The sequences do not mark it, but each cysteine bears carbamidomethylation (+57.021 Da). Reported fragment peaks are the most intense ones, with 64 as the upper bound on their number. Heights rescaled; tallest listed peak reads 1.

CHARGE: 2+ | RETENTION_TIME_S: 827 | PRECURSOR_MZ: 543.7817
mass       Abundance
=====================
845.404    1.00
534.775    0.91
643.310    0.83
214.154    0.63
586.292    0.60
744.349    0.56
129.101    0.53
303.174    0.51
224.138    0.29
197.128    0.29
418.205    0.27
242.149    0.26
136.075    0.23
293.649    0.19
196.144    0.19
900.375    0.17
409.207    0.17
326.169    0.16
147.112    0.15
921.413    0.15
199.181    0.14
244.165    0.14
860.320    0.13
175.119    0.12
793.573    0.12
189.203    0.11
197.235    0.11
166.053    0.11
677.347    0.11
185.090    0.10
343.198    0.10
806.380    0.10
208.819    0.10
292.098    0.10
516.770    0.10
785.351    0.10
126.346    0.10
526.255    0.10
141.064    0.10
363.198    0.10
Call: QLTTGPAN[Deamidated]GAR
Assignment confidence: 0.99
Other possibilities: none
PTMs: deamidation on N8
Formula: C44H75N15O17
Monoisotopic mass: 1085.5465 Da
Mass error: +2.1 ppm
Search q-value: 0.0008
Taxon: Caenorhabditis elegans
Neutral mass: 1085.549 Da
Peak assignments:
845.404 → y9
534.775 → precursor-18^2
643.310 → y7
214.154 → a2
586.292 → y6
744.349 → y8
303.174 → y3
224.138 → b2-18
418.205 → y4
242.149 → b2
293.649 → y6^2
326.169 → b3-17
175.119 → y1
343.198 → b3

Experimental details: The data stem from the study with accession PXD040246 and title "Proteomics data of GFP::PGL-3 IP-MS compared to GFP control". Origin (species): Caenorhabditis elegans. Experimental condition: material: embryos; treatment: heat stress (26 °C); extract: GFP-Trap immunoprecipitation. Enzyme: trypsin. The measurements used Orbitrap Exploris 480 as the mass spectrometer and HCD for fragmentation.